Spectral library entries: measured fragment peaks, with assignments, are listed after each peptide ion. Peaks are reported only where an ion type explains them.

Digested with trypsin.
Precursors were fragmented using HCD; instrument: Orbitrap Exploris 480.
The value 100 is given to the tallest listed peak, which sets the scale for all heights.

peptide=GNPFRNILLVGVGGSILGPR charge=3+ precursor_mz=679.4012
BEGIN PEAKS
1) mz 120.081 intensity 13 [immonium F]
2) mz 173.129 intensity 7 [int(SI-CO)]
3) mz 175.119 intensity 12 [y_1]
4) mz 201.124 intensity 7 [int(SI)]
5) mz 329.192 intensity 13 [y_3]
6) mz 442.277 intensity 14 [y_4]
7) mz 456.756 intensity 13 [b_8 2+]
8) mz 513.299 intensity 8 [b_9 2+]
9) mz 642.394 intensity 7 [y_6]
10) mz 699.414 intensity 29 [y_7]
11) mz 756.435 intensity 100 [y_8]
12) mz 799.416 intensity 13 [b_7]
13) mz 855.505 intensity 22 [y_9]
14) mz 997.596 intensity 12 [a_9]
15) mz 1011.594 intensity 24 [y_11]
16) mz 1025.588 intensity 34 [b_9]
17) mz 1181.679 intensity 19 [b_11]
END PEAKS
Confidence: 90%

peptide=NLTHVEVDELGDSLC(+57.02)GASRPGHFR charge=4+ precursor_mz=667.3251
BEGIN PEAKS
1) mz 110.071 intensity 22 [immonium H]
2) mz 120.081 intensity 27 [immonium F]
3) mz 175.119 intensity 16 [y_1]
4) mz 200.139 intensity 11 [a_2]
5) mz 215.139 intensity 9 [int(LT)]
6) mz 492.760 intensity 13 [y_9 2+]
7) mz 572.775 intensity 32 [y_10 2+]
8) mz 613.320 intensity 9 [y_5]
9) mz 629.317 intensity 12 [y_11 2+]
10) mz 672.832 intensity 38 [y_12 2+]
11) mz 694.351 intensity 12 [b_6]
12) mz 730.346 intensity 22 [y_13 2+]
13) mz 749.851 intensity 8 [y_14-H2O 2+]
14) mz 758.857 intensity 100 [y_14 2+]
15) mz 793.422 intensity 9 [b_7]
16) mz 815.397 intensity 16 [y_15 2+]
17) mz 908.447 intensity 17 [b_8]
18) mz 1037.490 intensity 34 [b_9]
END PEAKS
Confidence: 99%

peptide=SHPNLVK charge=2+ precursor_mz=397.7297
BEGIN PEAKS
1) mz 110.071 intensity 23 [immonium H]
2) mz 129.102 intensity 27 [y_1-H2O]
3) mz 130.086 intensity 23 [y_1-NH3]
4) mz 147.113 intensity 30 [y_1]
5) mz 197.103 intensity 34 [a_2]
6) mz 207.088 intensity 8 [b_2-H2O]
7) mz 212.103 intensity 42 [int(PN)]
8) mz 225.098 intensity 100 [b_2]
9) mz 246.182 intensity 7 [y_2]
10) mz 325.187 intensity 74 [int(PNL)]
11) mz 354.214 intensity 9 [y_6 2+]
12) mz 359.265 intensity 8 [y_3]
13) mz 424.255 intensity 19 [int(PNLV)]
14) mz 436.194 intensity 15 [b_4]
15) mz 473.309 intensity 6 [y_4]
16) mz 521.282 intensity 8 [a_5]
17) mz 549.278 intensity 22 [b_5]
18) mz 553.337 intensity 3 [y_5-NH3]
19) mz 570.361 intensity 78 [y_5]
END PEAKS
Confidence: 99%

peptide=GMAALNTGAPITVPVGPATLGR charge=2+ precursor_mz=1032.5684
BEGIN PEAKS
1) mz 175.119 intensity 3 [y_1]
2) mz 189.069 intensity 4 [b_2]
3) mz 216.098 intensity 4 [int(NT)]
4) mz 232.141 intensity 3 [y_2]
5) mz 260.107 intensity 12 [b_3]
6) mz 303.149 intensity 4 [a_4]
7) mz 331.143 intensity 12 [b_4]
8) mz 416.232 intensity 4 [a_5]
9) mz 444.227 intensity 4 [b_5]
10) mz 614.362 intensity 4 [y_6]
11) mz 642.292 intensity 3 [b_7-NH3]
12) mz 671.383 intensity 10 [y_7]
13) mz 699.313 intensity 5 [b_8-NH3]
14) mz 769.365 intensity 6 [b_9-H2O]
15) mz 770.352 intensity 12 [b_9-NH3]
16) mz 787.376 intensity 3 [b_9]
17) mz 850.478 intensity 4 [y_9-NH3]
18) mz 867.503 intensity 82 [y_9]
19) mz 966.573 intensity 9 [y_10]
20) mz 1067.621 intensity 16 [y_11]
21) mz 1277.756 intensity 100 [y_13]
22) mz 1348.795 intensity 10 [y_14]
23) mz 1405.816 intensity 22 [y_15]
24) mz 1506.863 intensity 11 [y_16]
25) mz 1620.906 intensity 11 [y_17]
END PEAKS
Confidence: 99%